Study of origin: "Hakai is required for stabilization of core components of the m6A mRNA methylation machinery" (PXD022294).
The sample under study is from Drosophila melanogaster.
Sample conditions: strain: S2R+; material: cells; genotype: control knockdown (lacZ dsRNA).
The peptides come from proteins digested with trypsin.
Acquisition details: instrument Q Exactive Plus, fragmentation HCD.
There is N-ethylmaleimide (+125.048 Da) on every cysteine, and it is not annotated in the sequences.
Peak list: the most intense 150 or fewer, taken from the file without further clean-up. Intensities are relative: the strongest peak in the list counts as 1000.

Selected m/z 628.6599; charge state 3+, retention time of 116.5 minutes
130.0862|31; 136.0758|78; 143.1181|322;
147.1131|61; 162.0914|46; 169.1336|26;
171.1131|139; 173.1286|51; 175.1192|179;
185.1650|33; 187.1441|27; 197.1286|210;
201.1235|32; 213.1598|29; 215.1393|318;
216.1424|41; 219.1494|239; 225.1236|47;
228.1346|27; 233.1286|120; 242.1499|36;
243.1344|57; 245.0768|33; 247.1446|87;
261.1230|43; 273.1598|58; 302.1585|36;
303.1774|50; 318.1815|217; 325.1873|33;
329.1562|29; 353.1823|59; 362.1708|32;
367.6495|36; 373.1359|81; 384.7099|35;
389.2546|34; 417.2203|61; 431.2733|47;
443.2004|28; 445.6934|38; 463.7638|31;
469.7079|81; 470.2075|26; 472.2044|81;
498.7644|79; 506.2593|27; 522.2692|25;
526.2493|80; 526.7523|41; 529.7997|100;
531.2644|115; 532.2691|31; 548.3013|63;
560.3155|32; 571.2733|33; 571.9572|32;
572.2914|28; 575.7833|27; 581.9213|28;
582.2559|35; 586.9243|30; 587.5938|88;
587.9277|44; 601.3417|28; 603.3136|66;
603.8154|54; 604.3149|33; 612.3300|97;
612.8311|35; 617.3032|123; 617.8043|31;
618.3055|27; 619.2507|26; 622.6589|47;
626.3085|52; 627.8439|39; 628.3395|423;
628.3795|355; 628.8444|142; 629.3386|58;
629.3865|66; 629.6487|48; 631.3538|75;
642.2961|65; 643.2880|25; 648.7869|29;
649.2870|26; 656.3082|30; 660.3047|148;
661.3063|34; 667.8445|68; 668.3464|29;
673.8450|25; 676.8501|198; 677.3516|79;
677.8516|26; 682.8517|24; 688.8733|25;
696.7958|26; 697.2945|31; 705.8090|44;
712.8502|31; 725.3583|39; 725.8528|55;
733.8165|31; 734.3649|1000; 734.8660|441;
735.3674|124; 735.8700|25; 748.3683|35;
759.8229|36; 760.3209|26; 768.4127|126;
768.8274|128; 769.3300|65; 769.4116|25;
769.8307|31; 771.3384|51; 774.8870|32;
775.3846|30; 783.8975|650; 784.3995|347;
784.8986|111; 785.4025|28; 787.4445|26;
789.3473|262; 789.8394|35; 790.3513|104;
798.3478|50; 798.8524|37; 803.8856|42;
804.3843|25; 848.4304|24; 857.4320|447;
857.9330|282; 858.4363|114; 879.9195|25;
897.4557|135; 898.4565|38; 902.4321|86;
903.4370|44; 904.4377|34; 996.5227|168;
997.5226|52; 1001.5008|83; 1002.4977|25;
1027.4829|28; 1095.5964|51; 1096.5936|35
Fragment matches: 143.1181 a(2), 171.1131 b(2), 175.1192 y(1), 219.1494 int. FV-CO, 228.1346 int. QV, 245.0768 int. DE, 247.1446 int. FV, 303.1774 y(2), 318.1815 b(3), 362.1708 int. FVD, 373.1359 int. DEQ, 384.7099 y(6) 2+, 431.2733 y(3), 472.2044 int. VDEQ, 498.7644 y(8) 2+, 548.3013 y(9) 2+, 560.3155 y(4), 571.9572 y(14) 3+, 572.2914 y(14) 3+ isotope, 612.3300 y(10) 2+, 612.8311 y(10) 2+ isotope, 622.6589 p-H2O 3+, 631.3538 y(5), 667.8445 y(11)-H2O 2+, 668.3464 y(11)-H2O 2+ isotope, 676.8501 y(11) 2+, 677.3516 y(11) 2+ isotope, 677.8516 y(11) 2+ 2nd isotope, 725.3583 y(12)-H2O 2+, 725.8528 y(12)-NH3 2+, 734.3649 y(12) 2+, 734.8660 y(12) 2+ isotope, 735.3674 y(12) 2+ 2nd isotope, 735.8700 y(12) 2+ 3rd isotope, 768.4127 y(6), 769.4116 y(6) isotope, 774.8870 y(13)-H2O 2+, 775.3846 y(13)-H2O 2+ isotope, 783.8975 y(13) 2+, 784.3995 y(13) 2+ isotope, 784.8986 y(13) 2+ 2nd isotope, 785.4025 y(13) 2+ 3rd isotope, 848.4304 y(14)-H2O 2+, 857.4320 y(14) 2+, 857.9330 y(14) 2+ isotope, 858.4363 y(14) 2+ 2nd isotope, 897.4557 y(7), 898.4565 y(7) isotope, 996.5227 y(8), 997.5226 y(8) isotope, 1095.5964 y(9), 1096.5936 y(9) isotope
Candidate sequences:
1) GLFVDEQVVEHAEKQR	0.99
Molecular formula: C82H130N24O27
Share of listed intensity explained: 53%
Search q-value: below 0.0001
Precursor neutral mass: 1882.958 Da
Order not shown by the fragments: G1-L2